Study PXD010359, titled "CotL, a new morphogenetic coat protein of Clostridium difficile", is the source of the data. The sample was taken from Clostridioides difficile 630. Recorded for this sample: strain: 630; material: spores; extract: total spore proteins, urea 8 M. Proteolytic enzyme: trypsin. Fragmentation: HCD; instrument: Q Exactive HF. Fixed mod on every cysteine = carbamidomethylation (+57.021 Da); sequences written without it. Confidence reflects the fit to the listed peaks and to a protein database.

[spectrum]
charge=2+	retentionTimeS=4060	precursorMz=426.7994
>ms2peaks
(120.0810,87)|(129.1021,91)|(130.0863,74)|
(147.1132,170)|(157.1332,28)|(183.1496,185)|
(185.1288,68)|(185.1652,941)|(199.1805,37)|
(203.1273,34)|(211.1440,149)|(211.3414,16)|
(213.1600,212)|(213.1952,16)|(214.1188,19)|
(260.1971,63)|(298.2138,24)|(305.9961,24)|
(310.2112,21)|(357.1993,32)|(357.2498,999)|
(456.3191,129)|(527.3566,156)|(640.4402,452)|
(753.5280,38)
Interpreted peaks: [(129.1021, "y(1)-H2O"), (130.0863, "y(1)-NH3"), (147.1132, "y(1)"), (157.1332, "IA-CO internal"), (183.1496, "PI-CO internal"), (185.1288, "IA internal"), (185.1652, "a(2)"), (211.1440, "PI internal"), (213.1600, "b(2)"), (260.1971, "y(2)"), (298.2138, "IIA internal"), (310.2112, "VPI internal"), (357.2498, "y(3)"), (456.3191, "y(4)"), (527.3566, "y(5)"), (640.4402, "y(6)"), (753.5280, "y(7)")]
Candidate: VIIAVPIK, probability 0.99
Modified residues: none
Mass error: -0.2 ppm
Matched intensity: 93%
Bonds covered: 7 of 7
From protein: Transcriptional regulator, sigma-54-dependent (CD630_31860, Q181V1)
Location: 92-99
Protein's organism: Clostridioides difficile
Measured neutral mass: 851.584 Da